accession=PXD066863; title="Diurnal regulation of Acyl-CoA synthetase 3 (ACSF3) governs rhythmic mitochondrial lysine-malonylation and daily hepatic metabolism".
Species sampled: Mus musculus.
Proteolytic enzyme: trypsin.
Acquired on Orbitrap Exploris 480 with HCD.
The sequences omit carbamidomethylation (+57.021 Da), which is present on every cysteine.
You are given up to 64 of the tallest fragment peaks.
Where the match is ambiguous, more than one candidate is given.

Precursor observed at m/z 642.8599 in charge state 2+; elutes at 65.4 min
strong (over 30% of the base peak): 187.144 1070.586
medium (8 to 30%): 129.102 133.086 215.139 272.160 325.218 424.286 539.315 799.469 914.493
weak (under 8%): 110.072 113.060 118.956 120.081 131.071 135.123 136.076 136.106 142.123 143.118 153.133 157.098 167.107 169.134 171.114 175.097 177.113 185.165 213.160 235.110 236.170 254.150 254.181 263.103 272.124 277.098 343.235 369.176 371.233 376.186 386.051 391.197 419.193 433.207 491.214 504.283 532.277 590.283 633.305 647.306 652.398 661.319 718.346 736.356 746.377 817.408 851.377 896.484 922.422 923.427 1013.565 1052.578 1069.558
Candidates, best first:
#1 TLGVDFIDVATK[Label:13C(6)] (very high)
Mods: a heavy SILAC label on K12; Elemental formula: C52[13C]6H95N13O19; Precursor error: -1.2 ppm; Residues whose order the peaks leave open: T1-L2
Assigned peaks: 187.144 [a2], 1070.586 [y10], 215.139 [b2], 914.493 [y8], 272.160 [b3], 539.315 [y5], 424.286 [y4], 799.469 [y7], 325.218 [y3], 129.102 [int. GV-CO], 652.398 [y6], 120.081 [imm. F], 491.214 [int. DFID], 1013.565 [y9], 254.181 [y2], 143.118 [int. LG-CO], 272.124 [int. GVD], 343.235 [a4], 263.103 [int. DF], 376.186 [int. DFI], 419.193 [int. GVDF], 153.133 [y1], 1052.578 [y10-H2O], 135.123 [y1-H2O], 171.114 [int. LG], 157.098 [int. GV], 896.484 [y8-H2O], 136.106 [y1-NH3], 254.150 [b3-H2O], 236.170 [y2-H2O], 235.110 [int. DF-CO], 371.233 [b4]